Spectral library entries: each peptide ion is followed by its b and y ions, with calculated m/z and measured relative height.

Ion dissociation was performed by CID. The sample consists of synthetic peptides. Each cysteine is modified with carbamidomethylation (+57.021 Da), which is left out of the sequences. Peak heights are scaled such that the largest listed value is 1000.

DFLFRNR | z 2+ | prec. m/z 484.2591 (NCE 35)
mz: 175.119 | height: 23 | annotation: y1+;
mz: 263.103 | height: 46 | annotation: b2+;
mz: 289.162 | height: 17 | annotation: y2+;
mz: 296.669 | height: 8 | annotation: y4++;
mz: 340.182 | height: 1 | annotation: b5++;
mz: 353.211 | height: 23 | annotation: y5++;
mz: 376.187 | height: 16 | annotation: b3+;
mz: 397.203 | height: 4 | annotation: b6++;
mz: 426.746 | height: 1000 | annotation: y6++;
mz: 445.263 | height: 15 | annotation: y3+;
mz: 523.255 | height: 2 | annotation: b4+;
mz: 592.331 | height: 16 | annotation: y4+;
mz: 679.356 | height: 15 | annotation: b5+;
mz: 705.415 | height: 6 | annotation: y5+;
mz: 793.399 | height: 23 | annotation: b6+

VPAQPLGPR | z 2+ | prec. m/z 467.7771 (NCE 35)
mz: 175.119 | height: 3 | annotation: y1+;
mz: 197.128 | height: 35 | annotation: b2+;
mz: 268.166 | height: 17 | annotation: b3+;
mz: 270.169 | height: 13 | annotation: y5++;
mz: 272.172 | height: 6 | annotation: y2+;
mz: 329.193 | height: 33 | annotation: y3+;
mz: 334.198 | height: 11 | annotation: y6++;
mz: 369.716 | height: 7 | annotation: y7++;
mz: 396.224 | height: 107 | annotation: b4+;
mz: 418.243 | height: 1000 | annotation: y8++;
mz: 442.277 | height: 10 | annotation: y4+;
mz: 493.277 | height: 3 | annotation: b5+;
mz: 539.330 | height: 364 | annotation: y5+;
mz: 606.361 | height: 14 | annotation: b6+;
mz: 663.382 | height: 5 | annotation: b7+;
mz: 667.389 | height: 68 | annotation: y6+;
mz: 738.426 | height: 164 | annotation: y7+;
mz: 760.435 | height: 1 | annotation: b8+;
mz: 835.478 | height: 26 | annotation: y8+

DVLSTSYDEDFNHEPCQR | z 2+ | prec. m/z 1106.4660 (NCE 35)
mz: 328.187 | height: 6 | annotation: b3+;
mz: 415.219 | height: 8 | annotation: b4+;
mz: 463.208 | height: 15 | annotation: y3+;
mz: 516.266 | height: 4 | annotation: b5+;
mz: 560.261 | height: 990 | annotation: y4+;
mz: 601.754 | height: 6 | annotation: y9++;
mz: 603.298 | height: 12 | annotation: b6+;
mz: 666.275 | height: 31 | annotation: y10++;
mz: 689.304 | height: 276 | annotation: y5+;
mz: 723.789 | height: 14 | annotation: y11++;
mz: 762.318 | height: 15 | annotation: b13++;
mz: 766.362 | height: 17 | annotation: b7+;
mz: 805.320 | height: 32 | annotation: y12++;
mz: 826.362 | height: 248 | annotation: y6+;
mz: 848.836 | height: 94 | annotation: y13++;
mz: 875.366 | height: 10 | annotation: b15++;
mz: 881.389 | height: 33 | annotation: b8+;
mz: 899.360 | height: 94 | annotation: y14++;
mz: 940.405 | height: 207 | annotation: y7+;
mz: 942.876 | height: 222 | annotation: y15++;
mz: 955.381 | height: 4 | annotation: b16++;
mz: 999.418 | height: 208 | annotation: y16++;
mz: 1010.431 | height: 24 | annotation: b9+;
mz: 1019.410 | height: 2 | annotation: b17++;
mz: 1048.953 | height: 323 | annotation: y17++;
mz: 1087.474 | height: 444 | annotation: y8+;
mz: 1125.458 | height: 47 | annotation: b10+;
mz: 1202.501 | height: 207 | annotation: y9+;
mz: 1272.527 | height: 22 | annotation: b11+;
mz: 1331.543 | height: 425 | annotation: y10+;
mz: 1386.570 | height: 29 | annotation: b12+;
mz: 1446.570 | height: 212 | annotation: y11+;
mz: 1523.629 | height: 269 | annotation: b13+;
mz: 1609.634 | height: 138 | annotation: y12+;
mz: 1652.671 | height: 1000 | annotation: b14+;
mz: 1696.666 | height: 132 | annotation: y13+;
mz: 1749.724 | height: 13 | annotation: b15+;
mz: 1797.713 | height: 54 | annotation: y14+;
mz: 1884.745 | height: 52 | annotation: y15+;
mz: 1909.755 | height: 15 | annotation: b16+;
mz: 1997.829 | height: 7 | annotation: y16+

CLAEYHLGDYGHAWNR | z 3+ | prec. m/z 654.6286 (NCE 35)
mz: 238.124 | height: 7 | annotation: y3++;
mz: 274.122 | height: 74 | annotation: b2+;
mz: 289.162 | height: 10 | annotation: y2+;
mz: 342.172 | height: 57 | annotation: y5++;
mz: 345.159 | height: 86 | annotation: b3+;
mz: 370.683 | height: 18 | annotation: y6++;
mz: 387.666 | height: 6 | annotation: b6++;
mz: 444.208 | height: 36 | annotation: b7++;
mz: 452.215 | height: 341 | annotation: y7++;
mz: 472.718 | height: 16 | annotation: b8++;
mz: 474.202 | height: 37 | annotation: b4+;
mz: 475.241 | height: 95 | annotation: y3+;
mz: 530.232 | height: 20 | annotation: b9++;
mz: 538.239 | height: 90 | annotation: y9++;
mz: 546.278 | height: 139 | annotation: y4+;
mz: 594.781 | height: 73 | annotation: y10++;
mz: 637.265 | height: 151 | annotation: b5+;
mz: 640.274 | height: 11 | annotation: b11++;
mz: 663.310 | height: 87 | annotation: y11++;
mz: 683.337 | height: 40 | annotation: y5+;
mz: 708.804 | height: 66 | annotation: b12++;
mz: 740.359 | height: 24 | annotation: y6+;
mz: 744.842 | height: 338 | annotation: y12++;
mz: 774.324 | height: 33 | annotation: b6+;
mz: 809.363 | height: 247 | annotation: y13++;
mz: 837.362 | height: 41 | annotation: b14++;
mz: 844.882 | height: 1000 | annotation: y14++;
mz: 887.408 | height: 40 | annotation: b7+;
mz: 901.424 | height: 38 | annotation: y15++;
mz: 903.422 | height: 83 | annotation: y7+;
mz: 944.429 | height: 25 | annotation: b8+;
mz: 1018.449 | height: 16 | annotation: y8+;
mz: 1059.456 | height: 119 | annotation: b9+;
mz: 1075.470 | height: 71 | annotation: y9+;
mz: 1188.554 | height: 26 | annotation: y10+;
mz: 1222.520 | height: 4 | annotation: b10+;
mz: 1279.541 | height: 12 | annotation: b11+;
mz: 1325.613 | height: 1 | annotation: y11+

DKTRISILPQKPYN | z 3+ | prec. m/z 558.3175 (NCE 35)
mz: 173.092 | height: 9 | annotation: b3++;
mz: 244.129 | height: 13 | annotation: b2+;
mz: 251.143 | height: 3 | annotation: b4++;
mz: 261.140 | height: 14 | annotation: y4++;
mz: 296.124 | height: 16 | annotation: y2+;
mz: 307.685 | height: 11 | annotation: b5++;
mz: 325.169 | height: 4 | annotation: y5++;
mz: 345.177 | height: 3 | annotation: b3+;
mz: 351.201 | height: 31 | annotation: b6++;
mz: 373.695 | height: 522 | annotation: y6++;
mz: 393.177 | height: 74 | annotation: y3+;
mz: 407.743 | height: 145 | annotation: b7++;
mz: 430.237 | height: 107 | annotation: y7++;
mz: 464.285 | height: 761 | annotation: b8++;
mz: 486.779 | height: 13 | annotation: y8++;
mz: 501.278 | height: 53 | annotation: b4+;
mz: 512.811 | height: 56 | annotation: b9++;
mz: 521.272 | height: 62 | annotation: y4+;
mz: 530.295 | height: 13 | annotation: y9++;
mz: 576.840 | height: 24 | annotation: b10++;
mz: 586.837 | height: 2 | annotation: y10++;
mz: 614.362 | height: 73 | annotation: b5+;
mz: 640.888 | height: 37 | annotation: b11++;
mz: 649.330 | height: 46 | annotation: y5+;
mz: 664.888 | height: 11 | annotation: y11++;
mz: 689.414 | height: 16 | annotation: b12++;
mz: 701.394 | height: 25 | annotation: b6+;
mz: 715.412 | height: 175 | annotation: y12++;
mz: 746.383 | height: 1000 | annotation: y6+;
mz: 770.946 | height: 100 | annotation: b13++;
mz: 779.459 | height: 17 | annotation: y13++;
mz: 814.478 | height: 155 | annotation: b7+;
mz: 859.467 | height: 35 | annotation: y7+;
mz: 927.562 | height: 265 | annotation: b8+;
mz: 972.551 | height: 7 | annotation: y8+;
mz: 1024.615 | height: 1 | annotation: b9+;
mz: 1059.583 | height: 2 | annotation: y9+;
mz: 1152.674 | height: 1 | annotation: b10+;
mz: 1280.769 | height: 1 | annotation: b11+

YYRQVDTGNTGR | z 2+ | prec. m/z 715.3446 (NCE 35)
mz: 232.140 | height: 15 | annotation: y2+;
mz: 303.154 | height: 24 | annotation: y6++;
mz: 327.134 | height: 40 | annotation: b2+;
mz: 333.188 | height: 24 | annotation: y3+;
mz: 410.201 | height: 15 | annotation: y8++;
mz: 413.198 | height: 32 | annotation: b6++;
mz: 447.231 | height: 28 | annotation: y4+;
mz: 474.231 | height: 55 | annotation: y9++;
mz: 483.235 | height: 85 | annotation: b3+;
mz: 492.233 | height: 14 | annotation: b8++;
mz: 504.252 | height: 111 | annotation: y5+;
mz: 549.254 | height: 33 | annotation: b9++;
mz: 552.281 | height: 84 | annotation: y10++;
mz: 605.300 | height: 1000 | annotation: y6+;
mz: 611.294 | height: 43 | annotation: b4+;
mz: 628.289 | height: 46 | annotation: b11++;
mz: 633.813 | height: 94 | annotation: y11++;
mz: 710.362 | height: 29 | annotation: b5+;
mz: 720.327 | height: 29 | annotation: y7+;
mz: 819.396 | height: 44 | annotation: y8+;
mz: 825.389 | height: 832 | annotation: b6+;
mz: 926.437 | height: 53 | annotation: b7+;
mz: 947.454 | height: 66 | annotation: y9+;
mz: 983.458 | height: 36 | annotation: b8+;
mz: 1097.501 | height: 40 | annotation: b9+;
mz: 1103.555 | height: 5 | annotation: y10+;
mz: 1198.549 | height: 18 | annotation: b10+;
mz: 1255.570 | height: 60 | annotation: b11+

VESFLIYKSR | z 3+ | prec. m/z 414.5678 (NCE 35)
mz: 175.119 | height: 1 | annotation: y1+;
mz: 195.627 | height: 1 | annotation: y3++;
mz: 229.118 | height: 105 | annotation: b2+;
mz: 262.151 | height: 3 | annotation: y2+;
mz: 277.158 | height: 3 | annotation: y4++;
mz: 316.150 | height: 4 | annotation: b3+;
mz: 333.700 | height: 4 | annotation: y5++;
mz: 390.242 | height: 14 | annotation: y6++;
mz: 390.246 | height: 14 | annotation: y3+;
mz: 463.219 | height: 1 | annotation: b4+;
mz: 463.777 | height: 23 | annotation: y7++;
mz: 507.293 | height: 1000 | annotation: y8++;
mz: 534.292 | height: 1 | annotation: b9++;
mz: 553.309 | height: 16 | annotation: y4+;
mz: 571.814 | height: 172 | annotation: y9++;
mz: 576.303 | height: 3 | annotation: b5+;
mz: 666.393 | height: 5 | annotation: y5+;
mz: 689.387 | height: 2 | annotation: b6+;
mz: 779.477 | height: 1 | annotation: y6+;
mz: 852.450 | height: 1 | annotation: b7+;
mz: 926.546 | height: 1 | annotation: y7+

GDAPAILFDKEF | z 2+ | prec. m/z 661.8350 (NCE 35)
mz: 244.093 | height: 60 | annotation: b3+;
mz: 295.129 | height: 79 | annotation: y2+;
mz: 341.146 | height: 25 | annotation: b4+;
mz: 412.183 | height: 97 | annotation: b5+;
mz: 423.224 | height: 143 | annotation: y3+;
mz: 456.247 | height: 4 | annotation: y7++;
mz: 514.774 | height: 14 | annotation: b10++;
mz: 525.267 | height: 366 | annotation: b6+;
mz: 538.251 | height: 302 | annotation: y4+;
mz: 540.292 | height: 1000 | annotation: y9++;
mz: 575.811 | height: 471 | annotation: y10++;
mz: 579.295 | height: 674 | annotation: b11++;
mz: 633.324 | height: 197 | annotation: y11++;
mz: 638.351 | height: 497 | annotation: b7+;
mz: 685.319 | height: 652 | annotation: y5+;
mz: 785.419 | height: 207 | annotation: b8+;
mz: 798.403 | height: 739 | annotation: y6+;
mz: 900.446 | height: 124 | annotation: b9+;
mz: 911.487 | height: 193 | annotation: y7+;
mz: 982.524 | height: 47 | annotation: y8+;
mz: 1028.541 | height: 227 | annotation: b10+;
mz: 1079.577 | height: 184 | annotation: y9+;
mz: 1150.614 | height: 20 | annotation: y10+;
mz: 1157.584 | height: 743 | annotation: b11+

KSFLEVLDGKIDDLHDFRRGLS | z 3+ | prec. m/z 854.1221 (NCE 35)
mz: 276.155 | height: 4 | annotation: y3+;
mz: 303.168 | height: 14 | annotation: b5++;
mz: 363.203 | height: 23 | annotation: b3+;
mz: 368.217 | height: 120 | annotation: y6++;
mz: 409.245 | height: 20 | annotation: b7++;
mz: 425.730 | height: 19 | annotation: y7++;
mz: 432.257 | height: 37 | annotation: y4+;
mz: 466.758 | height: 7 | annotation: b8++;
mz: 476.287 | height: 46 | annotation: b4+;
mz: 494.260 | height: 44 | annotation: y8++;
mz: 495.269 | height: 33 | annotation: b9++;
mz: 550.802 | height: 766 | annotation: y9++;
mz: 559.316 | height: 18 | annotation: b10++;
mz: 588.358 | height: 36 | annotation: y5+;
mz: 605.329 | height: 72 | annotation: b5+;
mz: 608.315 | height: 441 | annotation: y10++;
mz: 615.858 | height: 24 | annotation: b11++;
mz: 673.372 | height: 43 | annotation: b12++;
mz: 704.398 | height: 119 | annotation: b6+;
mz: 722.371 | height: 177 | annotation: y12++;
mz: 735.426 | height: 259 | annotation: y6+;
mz: 786.418 | height: 63 | annotation: y13++;
mz: 787.427 | height: 110 | annotation: b14++;
mz: 814.929 | height: 1000 | annotation: y14++;
mz: 817.482 | height: 151 | annotation: b7+;
mz: 872.442 | height: 326 | annotation: y15++;
mz: 913.470 | height: 117 | annotation: b16++;
mz: 928.984 | height: 827 | annotation: y16++;
mz: 932.509 | height: 196 | annotation: b8+;
mz: 978.518 | height: 702 | annotation: y17++;
mz: 987.512 | height: 33 | annotation: y8+;
mz: 989.530 | height: 43 | annotation: b9+;
mz: 1043.040 | height: 603 | annotation: y18++;
mz: 1099.582 | height: 471 | annotation: y19++;
mz: 1100.596 | height: 205 | annotation: y9+;
mz: 1117.625 | height: 47 | annotation: b10+;
mz: 1171.616 | height: 46 | annotation: b20++;
mz: 1173.116 | height: 355 | annotation: y20++;
mz: 1215.623 | height: 126 | annotation: y10+;
mz: 1216.632 | height: 526 | annotation: y21++;
mz: 1230.709 | height: 18 | annotation: b11+;
mz: 1330.650 | height: 6 | annotation: y11+;
mz: 1345.736 | height: 99 | annotation: b12+;
mz: 1443.734 | height: 28 | annotation: y12+;
mz: 1460.763 | height: 123 | annotation: b13+;
mz: 1573.847 | height: 10 | annotation: b14+;
mz: 1628.850 | height: 4 | annotation: y14+;
mz: 1825.933 | height: 13 | annotation: b16+

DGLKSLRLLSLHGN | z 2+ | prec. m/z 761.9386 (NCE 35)
mz: 286.140 | height: 9 | annotation: b3+;
mz: 327.141 | height: 165 | annotation: y3+;
mz: 377.216 | height: 4 | annotation: y7++;
mz: 414.235 | height: 11 | annotation: b4+;
mz: 440.225 | height: 40 | annotation: y4+;
mz: 442.272 | height: 1 | annotation: b8++;
mz: 455.267 | height: 4 | annotation: y8++;
mz: 501.267 | height: 24 | annotation: b5+;
mz: 527.257 | height: 200 | annotation: y5+;
mz: 542.330 | height: 25 | annotation: b10++;
mz: 555.325 | height: 18 | annotation: y10++;
mz: 598.872 | height: 48 | annotation: b11++;
mz: 614.351 | height: 18 | annotation: b6+;
mz: 619.372 | height: 59 | annotation: y11++;
mz: 640.341 | height: 68 | annotation: y6+;
mz: 667.401 | height: 768 | annotation: b12++;
mz: 675.914 | height: 29 | annotation: y12++;
mz: 695.912 | height: 692 | annotation: b13++;
mz: 704.425 | height: 633 | annotation: y13++;
mz: 753.425 | height: 1000 | annotation: y7+;
mz: 770.452 | height: 34 | annotation: b7+;
mz: 883.536 | height: 62 | annotation: b8+;
mz: 909.526 | height: 66 | annotation: y8+;
mz: 996.620 | height: 340 | annotation: b9+;
mz: 1022.611 | height: 72 | annotation: y9+;
mz: 1083.652 | height: 57 | annotation: b10+;
mz: 1109.643 | height: 123 | annotation: y10+;
mz: 1196.736 | height: 351 | annotation: b11+;
mz: 1237.738 | height: 21 | annotation: y11+;
mz: 1333.795 | height: 4 | annotation: b12+;
mz: 1350.822 | height: 3 | annotation: y12+;
mz: 1390.817 | height: 7 | annotation: b13+

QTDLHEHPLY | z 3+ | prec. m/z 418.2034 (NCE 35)
mz: 182.081 | height: 728 | annotation: y1+;
mz: 230.114 | height: 25 | annotation: b2+;
mz: 265.142 | height: 5 | annotation: y4++;
mz: 295.165 | height: 31 | annotation: y2+;
mz: 298.145 | height: 17 | annotation: b5++;
mz: 345.140 | height: 68 | annotation: b3+;
mz: 392.218 | height: 452 | annotation: y3+;
mz: 398.193 | height: 59 | annotation: y6++;
mz: 431.196 | height: 177 | annotation: b7++;
mz: 454.735 | height: 546 | annotation: y7++;
mz: 458.225 | height: 10 | annotation: b4+;
mz: 479.723 | height: 48 | annotation: b8++;
mz: 512.248 | height: 203 | annotation: y8++;
mz: 529.277 | height: 15 | annotation: y4+;
mz: 536.265 | height: 1000 | annotation: b9++;
mz: 562.772 | height: 95 | annotation: y9++;
mz: 595.283 | height: 6 | annotation: b5+;
mz: 658.320 | height: 33 | annotation: y5+;
mz: 724.326 | height: 6 | annotation: b6+;
mz: 795.378 | height: 7 | annotation: y6+;
mz: 861.385 | height: 7 | annotation: b7+;
mz: 908.462 | height: 1 | annotation: y7+;
mz: 958.438 | height: 1 | annotation: b8+;
mz: 1023.489 | height: 1 | annotation: y8+

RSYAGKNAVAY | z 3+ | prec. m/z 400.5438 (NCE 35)
mz: 182.081 | height: 281 | annotation: y1+;
mz: 239.624 | height: 4 | annotation: b4++;
mz: 244.140 | height: 6 | annotation: b2+;
mz: 253.118 | height: 168 | annotation: y2+;
mz: 268.135 | height: 1 | annotation: b5++;
mz: 332.182 | height: 4 | annotation: b6++;
mz: 333.184 | height: 1 | annotation: y6++;
mz: 352.187 | height: 6 | annotation: y3+;
mz: 361.695 | height: 5 | annotation: y7++;
mz: 389.204 | height: 9 | annotation: b7++;
mz: 407.204 | height: 12 | annotation: b3+;
mz: 423.224 | height: 2 | annotation: y4+;
mz: 424.722 | height: 23 | annotation: b8++;
mz: 474.257 | height: 539 | annotation: b9++;
mz: 478.241 | height: 25 | annotation: b4+;
mz: 509.775 | height: 1000 | annotation: b10++;
mz: 522.261 | height: 1 | annotation: y10++;
mz: 535.262 | height: 25 | annotation: b5+;
mz: 537.267 | height: 3 | annotation: y5+;
mz: 663.357 | height: 4 | annotation: b6+;
mz: 665.362 | height: 1 | annotation: y6+;
mz: 722.383 | height: 3 | annotation: y7+;
mz: 777.400 | height: 2 | annotation: b7+;
mz: 848.437 | height: 1 | annotation: b8+

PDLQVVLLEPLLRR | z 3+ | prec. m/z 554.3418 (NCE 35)
mz: 166.114 | height: 2 | annotation: y2++;
mz: 175.119 | height: 30 | annotation: y1+;
mz: 213.087 | height: 174 | annotation: b2+;
mz: 222.656 | height: 3 | annotation: y3++;
mz: 279.198 | height: 3 | annotation: y4++;
mz: 326.171 | height: 87 | annotation: b3+;
mz: 327.724 | height: 229 | annotation: y5++;
mz: 331.220 | height: 4 | annotation: y2+;
mz: 392.245 | height: 36 | annotation: y6++;
mz: 444.304 | height: 13 | annotation: y3+;
mz: 448.787 | height: 103 | annotation: y7++;
mz: 454.230 | height: 105 | annotation: b4+;
mz: 505.329 | height: 146 | annotation: y8++;
mz: 554.864 | height: 1 | annotation: y9++;
mz: 557.388 | height: 1 | annotation: y4+;
mz: 604.398 | height: 494 | annotation: y10++;
mz: 652.366 | height: 45 | annotation: b6+;
mz: 654.441 | height: 101 | annotation: y5+;
mz: 668.427 | height: 470 | annotation: y11++;
mz: 724.969 | height: 720 | annotation: y12++;
mz: 743.953 | height: 12 | annotation: b13++;
mz: 765.451 | height: 60 | annotation: b7+;
mz: 782.483 | height: 1000 | annotation: y13++;
mz: 783.484 | height: 198 | annotation: y6+;
mz: 878.535 | height: 14 | annotation: b8+;
mz: 896.568 | height: 12 | annotation: y7+;
mz: 1007.577 | height: 18 | annotation: b9+;
mz: 1009.652 | height: 6 | annotation: y8+;
mz: 1104.630 | height: 1 | annotation: b10+;
mz: 1108.720 | height: 1 | annotation: y9+

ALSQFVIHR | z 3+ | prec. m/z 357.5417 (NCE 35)
mz: 175.119 | height: 5 | annotation: y1+;
mz: 185.128 | height: 108 | annotation: b2+;
mz: 213.135 | height: 6 | annotation: y3++;
mz: 262.669 | height: 1 | annotation: y4++;
mz: 272.160 | height: 4 | annotation: b3+;
mz: 312.178 | height: 10 | annotation: y2+;
mz: 336.203 | height: 11 | annotation: y5++;
mz: 400.219 | height: 12 | annotation: b4+;
mz: 400.232 | height: 12 | annotation: y6++;
mz: 425.262 | height: 18 | annotation: y3+;
mz: 443.748 | height: 1000 | annotation: y7++;
mz: 448.753 | height: 5 | annotation: b8++;
mz: 500.290 | height: 39 | annotation: y8++;
mz: 524.330 | height: 3 | annotation: y4+;
mz: 547.287 | height: 4 | annotation: b5+;
mz: 646.356 | height: 2 | annotation: b6+;
mz: 671.399 | height: 8 | annotation: y5+;
mz: 799.457 | height: 1 | annotation: y6+